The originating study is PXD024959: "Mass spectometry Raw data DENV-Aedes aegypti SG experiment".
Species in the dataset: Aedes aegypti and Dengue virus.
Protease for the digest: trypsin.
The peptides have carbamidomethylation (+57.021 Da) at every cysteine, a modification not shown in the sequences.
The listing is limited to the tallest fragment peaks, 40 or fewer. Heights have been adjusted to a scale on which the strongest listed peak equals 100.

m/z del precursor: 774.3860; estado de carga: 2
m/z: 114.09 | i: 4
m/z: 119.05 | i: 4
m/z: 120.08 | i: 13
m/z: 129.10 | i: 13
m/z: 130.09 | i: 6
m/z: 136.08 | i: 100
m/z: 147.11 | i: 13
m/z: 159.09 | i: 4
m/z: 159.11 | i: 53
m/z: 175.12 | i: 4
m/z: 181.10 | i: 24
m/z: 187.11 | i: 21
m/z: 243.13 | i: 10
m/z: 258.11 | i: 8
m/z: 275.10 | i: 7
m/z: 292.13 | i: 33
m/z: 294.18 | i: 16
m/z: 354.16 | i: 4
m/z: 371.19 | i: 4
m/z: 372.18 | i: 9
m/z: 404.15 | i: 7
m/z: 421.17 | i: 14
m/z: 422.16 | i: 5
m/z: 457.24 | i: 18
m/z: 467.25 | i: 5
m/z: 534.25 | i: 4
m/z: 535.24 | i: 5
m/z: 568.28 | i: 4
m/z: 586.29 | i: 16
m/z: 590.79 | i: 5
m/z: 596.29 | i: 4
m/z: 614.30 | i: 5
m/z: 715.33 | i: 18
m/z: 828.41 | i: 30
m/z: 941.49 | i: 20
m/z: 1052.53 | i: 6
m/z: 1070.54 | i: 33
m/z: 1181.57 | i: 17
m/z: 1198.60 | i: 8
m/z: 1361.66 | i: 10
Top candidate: SVYQEILEEYFK
Match confidence: high, 99%
PTMs: none; Calculated mass: 1546.7555 Da; Precursor error: +1.2 ppm; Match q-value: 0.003; Protein match: Uncharacterized protein (110675609, A0A6I8U0E2); Measured neutral mass: 1546.757 Da; Peptide ends: one end was not made by the enzyme; Residues whose order the peaks leave open: S1-V2
Matched peaks: imm. F (120.08), y1-H2O (129.10), y1-NH3 (130.09), imm. Y (136.08), y1 (147.11), a2 (159.11), b2 (187.11), internal EI (243.13), internal QE (258.11), internal YQ (292.13), y2 (294.18), internal LEE-H2O (354.16), internal QEI (371.19), internal LEE (372.18), internal YQE (421.17), internal EEY (422.16), y3 (457.24), internal YQEI (534.25), internal LEEY (535.24), y4-H2O (568.28), y4 (586.29), y9-H2O²⁺ (590.79), y5 (715.33), y6 (828.41), y7 (941.49), y8-H2O (1052.53), y8 (1070.54), y9-NH3 (1181.57), y9 (1198.60), y10 (1361.66)